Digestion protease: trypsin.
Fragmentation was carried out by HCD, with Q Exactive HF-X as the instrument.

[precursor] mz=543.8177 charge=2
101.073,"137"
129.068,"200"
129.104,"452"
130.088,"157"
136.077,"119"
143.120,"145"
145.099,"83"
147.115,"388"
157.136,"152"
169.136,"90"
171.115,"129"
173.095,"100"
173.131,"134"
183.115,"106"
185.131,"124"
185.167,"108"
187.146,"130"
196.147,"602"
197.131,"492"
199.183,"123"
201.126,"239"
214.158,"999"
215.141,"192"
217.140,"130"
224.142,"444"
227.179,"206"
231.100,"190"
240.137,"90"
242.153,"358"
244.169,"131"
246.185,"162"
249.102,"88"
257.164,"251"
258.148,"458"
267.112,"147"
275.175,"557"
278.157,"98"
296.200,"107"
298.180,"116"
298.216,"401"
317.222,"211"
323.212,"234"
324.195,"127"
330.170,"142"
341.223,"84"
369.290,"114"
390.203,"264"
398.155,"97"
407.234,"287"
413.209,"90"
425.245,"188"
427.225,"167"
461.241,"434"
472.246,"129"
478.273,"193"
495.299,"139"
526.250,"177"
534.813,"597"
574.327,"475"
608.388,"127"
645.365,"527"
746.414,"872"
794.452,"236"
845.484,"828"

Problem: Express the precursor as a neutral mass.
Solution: With 1.00728 as the proton mass, (m/z − 1.00728) × 2 = 1085.621 Da.

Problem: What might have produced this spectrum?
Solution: QIVTALADQK, 99%

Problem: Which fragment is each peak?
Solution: 101.073 is a1; 129.104 is y1-H2O; 130.088 is y1-NH3; 145.099 is TA-CO internal; 147.115 is y1; 157.136 is AL-CO internal; 173.095 is TA internal; 173.131 is VT-CO internal; 183.115 is VT-H2O internal; 185.131 is AL internal; 201.126 is VT internal; 214.158 is a2; 224.142 is b2-H2O; 242.153 is b2; 257.164 is y2-H2O; 258.148 is y2-NH3; 275.175 is y2; 323.212 is b3-H2O; 324.195 is b3-NH3; 341.223 is b3; 390.203 is y3; 425.245 is b4-NH3; 461.241 is y4; 495.299 is b5-H2O; 534.813 is parent-H2O++; 574.327 is y5; 608.388 is b6-H2O; 645.365 is y6; 746.414 is y7; 794.452 is b8-H2O; 845.484 is y8

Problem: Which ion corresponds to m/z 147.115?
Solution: At m/z 147.115 the ion is y1, which denotes the last residue (K), charge 1+.

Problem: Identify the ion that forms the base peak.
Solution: The peak at m/z 214.158 is a2: the first 2 residues (QI), charge 1+, minus CO.

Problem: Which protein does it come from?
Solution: Large ribosomal subunit protein bL9 (rplI, A0AB35G1X6, Leuconostoc gelidum), residues 99 to 108 (shared; other genes: 1).